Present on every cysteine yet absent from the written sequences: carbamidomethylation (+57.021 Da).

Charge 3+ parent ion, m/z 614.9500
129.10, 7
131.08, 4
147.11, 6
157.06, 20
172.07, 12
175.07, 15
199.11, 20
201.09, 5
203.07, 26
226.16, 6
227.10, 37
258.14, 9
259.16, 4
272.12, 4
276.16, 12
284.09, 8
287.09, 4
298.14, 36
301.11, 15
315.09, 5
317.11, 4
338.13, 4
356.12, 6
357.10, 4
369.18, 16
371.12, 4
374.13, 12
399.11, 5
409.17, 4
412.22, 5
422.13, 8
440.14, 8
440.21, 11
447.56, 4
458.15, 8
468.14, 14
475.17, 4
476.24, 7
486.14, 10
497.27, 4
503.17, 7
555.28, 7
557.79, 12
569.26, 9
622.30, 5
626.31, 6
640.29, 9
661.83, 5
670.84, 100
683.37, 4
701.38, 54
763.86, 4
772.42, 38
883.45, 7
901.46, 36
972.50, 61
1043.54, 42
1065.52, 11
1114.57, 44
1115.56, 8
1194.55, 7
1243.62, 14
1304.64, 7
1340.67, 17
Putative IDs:
* SDNGEPEAAAEAPKAEEK (prob. 99%)
Precursor neutral mass: 1841.828 Da | Cleavage: one end was not made by the enzyme | Residues the ladder does not order: S1-D2, P13-K14, A15-E16
Assigned peaks: y1 147.11, y2 276.16, y4 476.24, y6 701.38, y7 772.42, y8 901.46, y9 972.50, y10 1043.54, y11 1114.57, y11^2 557.79, y12 1243.62, y12^2 622.30, y13 1340.67, y13^2 670.84, y15^2 763.86, b2 203.07, b3 317.11, b4 374.13, b5 503.17, y2-H2O 258.14, y6-H2O 683.37, y8-H2O 883.45, y13-H2O^2 661.83, b4-H2O 356.12, b4-NH3 357.10, b5-NH3 486.14, a2 175.07, a5 475.17, int(NG) 172.07, int(EP-CO) 199.11, int(EA) 201.09, int(PK) 226.16, int(EP) 227.10, int(EAA) 272.12, int(PEA) 298.14, int(NGE) 301.11, int(PEAA) 369.18, int(PEAAA) 440.21, int(PKAEE) 555.28, int(PEAAAE) 569.26

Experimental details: The material is from Sordaria macrospora. Digestion of the proteins employed trypsin.